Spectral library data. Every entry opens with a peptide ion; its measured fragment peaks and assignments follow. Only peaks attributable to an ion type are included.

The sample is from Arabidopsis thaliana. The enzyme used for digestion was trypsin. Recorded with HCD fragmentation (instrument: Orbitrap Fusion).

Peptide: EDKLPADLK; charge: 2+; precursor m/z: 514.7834
Masse 84.080 Int. 283 K-NH3 immonium
Masse 86.096 Int. 547 L/I immonium
Masse 129.102 Int. 882 y1-H2O
Masse 130.086 Int. 235 y1-NH3
Masse 147.112 Int. 453 y1
Masse 242.187 Int. 80 y2-H2O
Masse 260.197 Int. 603 y2
Masse 284.123 Int. 202 int PAD
Masse 355.161 Int. 95 b3-H2O
Masse 375.224 Int. 248 y3
Masse 397.208 Int. 179 int LPAD
Masse 468.245 Int. 544 b4-H2O
Masse 486.254 Int. 188 b4
Masse 505.779 Int. 327 p-H2O++
Masse 525.304 Int. 77 y5-H2O
Masse 543.314 Int. 1000 y5
Masse 656.397 Int. 239 y6
Masse 751.363 Int. 146 b7-H2O
Reliability: 0.99

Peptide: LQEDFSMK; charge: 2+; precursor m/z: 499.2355
Masse 84.081 Int. 90 K-NH3 immonium
Masse 86.096 Int. 1000 L/I immonium
Masse 120.081 Int. 164 F immonium
Masse 129.102 Int. 107 y1-H2O
Masse 130.086 Int. 124 y1-NH3
Masse 147.112 Int. 173 y1
Masse 225.124 Int. 123 b2-NH3
Masse 242.150 Int. 185 b2
Masse 278.152 Int. 177 y2
Masse 365.186 Int. 212 y3
Masse 433.686 Int. 157 y7-H2O++
Masse 512.252 Int. 283 y4
Masse 627.282 Int. 157 y5
Masse 738.309 Int. 111 y6-H2O
Masse 756.323 Int. 665 y6
Masse 867.351 Int. 311 y7-NH3
Masse 884.388 Int. 116 y7
Reliability: 0.99

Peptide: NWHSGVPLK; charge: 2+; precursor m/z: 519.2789
Masse 84.080 Int. 333 K-NH3 immonium
Masse 86.096 Int. 396 L/I immonium
Masse 110.071 Int. 564 H immonium
Masse 129.102 Int. 517 y1-H2O
Masse 130.086 Int. 401 y1-NH3
Masse 147.112 Int. 750 y1
Masse 159.092 Int. 215 W immonium
Masse 260.196 Int. 127 y2
Masse 273.135 Int. 780 a2
Masse 301.129 Int. 111 b2
Masse 357.250 Int. 1000 y3
Masse 360.213 Int. 164 y7-H2O++
Masse 369.219 Int. 674 y7++
Masse 381.189 Int. 426 int HSGV
Masse 389.686 Int. 148 b7++
Masse 438.188 Int. 292 b3
Masse 462.258 Int. 140 y8++
Masse 510.765 Int. 181 p-NH3++
Masse 513.340 Int. 126 y5
Masse 564.234 Int. 104 b5-H2O
Masse 600.373 Int. 624 y6
Masse 653.319 Int. 154 a6
Masse 681.312 Int. 627 b6
Masse 737.431 Int. 770 y7
Reliability: 0.99

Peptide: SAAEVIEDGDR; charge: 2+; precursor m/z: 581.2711
Masse 86.096 Int. 374 L/I immonium
Masse 131.081 Int. 304 a2
Masse 159.076 Int. 474 b2
Masse 175.118 Int. 355 y1
Masse 230.113 Int. 297 b3
Masse 331.163 Int. 142 a4
Masse 342.201 Int. 241 int EVI
Masse 347.168 Int. 337 y3
Masse 359.156 Int. 259 b4
Masse 462.195 Int. 185 y4
Masse 591.236 Int. 547 y5
Masse 704.321 Int. 1000 y6
Masse 803.388 Int. 674 y7
Masse 932.443 Int. 284 y8
Masse 1003.478 Int. 236 y9
Reliability: 0.99

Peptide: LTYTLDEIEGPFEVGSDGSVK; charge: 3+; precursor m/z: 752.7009
Masse 120.080 Int. 142 F immonium
Masse 127.086 Int. 67 int GP-CO
Masse 129.102 Int. 77 y1-H2O
Masse 136.075 Int. 367 Y immonium
Masse 147.113 Int. 65 y1
Masse 155.081 Int. 104 int GP
Masse 187.073 Int. 55 int EG
Masse 187.144 Int. 97 a2
Masse 197.128 Int. 71 b2-H2O
Masse 215.139 Int. 159 b2
Masse 217.133 Int. 199 int PF-CO
Masse 245.076 Int. 84 int DE
Masse 245.128 Int. 93 int PF
Masse 246.181 Int. 61 y2
Masse 265.117 Int. 63 int TY
Masse 302.149 Int. 85 int GPF
Masse 358.162 Int. 93 int LDE
Masse 360.193 Int. 108 b3-H2O
Masse 374.171 Int. 171 int PFE
Masse 390.236 Int. 152 y4
Masse 431.192 Int. 124 int EGPF
Masse 461.241 Int. 94 b4-H2O
Masse 479.251 Int. 81 b4
Masse 493.231 Int. 55 int YTLD
Masse 505.261 Int. 86 y5
Masse 561.279 Int. 136 y11++
Masse 592.299 Int. 144 y6
Masse 631.304 Int. 71 y7-H2O
Masse 649.316 Int. 1000 y7
Masse 707.358 Int. 63 b6
Masse 730.372 Int. 64 y8-H2O
Masse 748.384 Int. 632 y8
Masse 818.395 Int. 194 b7-H2O
Masse 836.415 Int. 115 b7
Masse 859.415 Int. 143 y9-H2O
Masse 877.428 Int. 358 y9
Masse 931.472 Int. 75 b8-H2O
Masse 1024.496 Int. 185 y10
Masse 1060.523 Int. 59 b9-H2O
Masse 1103.525 Int. 59 y11-H2O
Masse 1121.551 Int. 120 y11
Masse 1135.547 Int. 75 b10
Masse 1178.576 Int. 219 y12
Masse 1307.622 Int. 89 y13
Reliability: 0.99

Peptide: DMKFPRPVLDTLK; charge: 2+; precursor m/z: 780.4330
Masse 129.102 Int. 1000 y1-H2O
Masse 130.086 Int. 298 y1-NH3
Masse 147.112 Int. 622 y1
Masse 219.080 Int. 197 a2
Masse 260.197 Int. 286 y2
Masse 361.245 Int. 344 y3
Masse 476.271 Int. 91 y4
Masse 504.228 Int. 102 b4-H2O
Masse 522.238 Int. 256 b4
Masse 1038.629 Int. 271 y9
Masse 1168.675 Int. 103 y10-NH3
Masse 1185.693 Int. 148 y10
Masse 1199.620 Int. 242 b10
Masse 1300.670 Int. 107 b11
Reliability: 0.99